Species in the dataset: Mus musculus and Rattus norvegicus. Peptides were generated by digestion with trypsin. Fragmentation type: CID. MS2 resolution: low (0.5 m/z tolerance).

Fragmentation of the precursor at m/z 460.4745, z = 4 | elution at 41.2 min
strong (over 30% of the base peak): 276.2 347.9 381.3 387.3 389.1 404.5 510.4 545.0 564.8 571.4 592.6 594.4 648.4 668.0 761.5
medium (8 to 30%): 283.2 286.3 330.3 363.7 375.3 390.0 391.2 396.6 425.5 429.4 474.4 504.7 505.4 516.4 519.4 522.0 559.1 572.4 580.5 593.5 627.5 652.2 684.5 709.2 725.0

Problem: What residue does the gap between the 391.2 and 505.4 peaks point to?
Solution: A residue mass of 114.0, that of asparagine (N), matches the observed gap of 114.2.

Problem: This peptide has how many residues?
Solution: The peptide is 14 residues long.

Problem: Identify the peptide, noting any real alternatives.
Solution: FYNRPLHC[Carbamidomethyl]VFNDTR
Confidence in the match: confident

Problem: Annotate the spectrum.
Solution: y_2 276.2; a_2 283.2; b_8 3+ 363.7; y_3 391.2; b_9 3+ or b_6 2+ 396.6; y_4 505.4; y_12 3+ 510.4; b_8 2+ 545.0; y_13 3+ 564.8; b_9 2+ 594.4; y_5 652.2; b_10 2+ 668.0; b_11 2+ 725.0

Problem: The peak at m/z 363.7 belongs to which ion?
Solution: m/z 363.7 is labelled b_8 3+, which refers to the first 8 residues (FYNRPLHC), charge 3+.